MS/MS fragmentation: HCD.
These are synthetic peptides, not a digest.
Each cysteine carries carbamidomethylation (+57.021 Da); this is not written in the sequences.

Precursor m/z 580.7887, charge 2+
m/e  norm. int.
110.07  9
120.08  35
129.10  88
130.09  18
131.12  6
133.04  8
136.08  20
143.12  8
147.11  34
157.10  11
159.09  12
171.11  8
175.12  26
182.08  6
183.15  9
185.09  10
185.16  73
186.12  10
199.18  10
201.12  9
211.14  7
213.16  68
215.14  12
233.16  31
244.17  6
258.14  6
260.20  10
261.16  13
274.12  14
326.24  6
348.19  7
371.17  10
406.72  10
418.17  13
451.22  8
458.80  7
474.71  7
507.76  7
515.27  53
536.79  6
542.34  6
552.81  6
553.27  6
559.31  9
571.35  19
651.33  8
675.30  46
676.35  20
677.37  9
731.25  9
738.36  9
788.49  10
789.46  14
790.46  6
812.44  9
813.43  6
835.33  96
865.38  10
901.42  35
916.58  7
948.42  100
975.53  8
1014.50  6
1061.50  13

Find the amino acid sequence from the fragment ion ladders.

The neutral mass calculated from the precursor m/z 580.7887 and charge 2+ is 1159.563 Da.

y ladder from the C-terminus, baseline water + proton = 19.018:
y1 175.12: +156.10 = R
y? 515.27: +340.15 = a stretch of undetermined residues
y? 675.30: +160.03 = C(+57.02)
y? 835.33: +160.03 = C(+57.02)
y? 948.42: +113.09 = L/I
y? 1061.50: +113.08 = L/I
Last y -> MH+ (whole peptide): 99.07 = V

b series, reading in from the N-terminus, initial value a proton (1.007):
b2 213.16: +212.15 = maybe L/I + V; order not shown
b3 326.24: +113.08 = L/I

Putting the steps together: VLLCC[340.15 Da]R. This is not a full sequence. Any L could be I.

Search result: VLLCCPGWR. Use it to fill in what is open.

340.15 Da is PGW, whose residues add up to 340.154.
Its calculated mass is 1159.563 Da, and the precursor gives 1159.563.

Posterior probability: 99%
Assigned peaks:
175.12 y1
515.27 y4
258.14 y4(2+)
675.30 y5
835.33 y6
418.17 y6(2+)
948.42 y7
474.71 y7(2+)
1061.50 y8
213.16 b2
326.24 b3
185.16 a2
274.12 int(LC)
133.04 imm. C(cam)
159.09 imm. W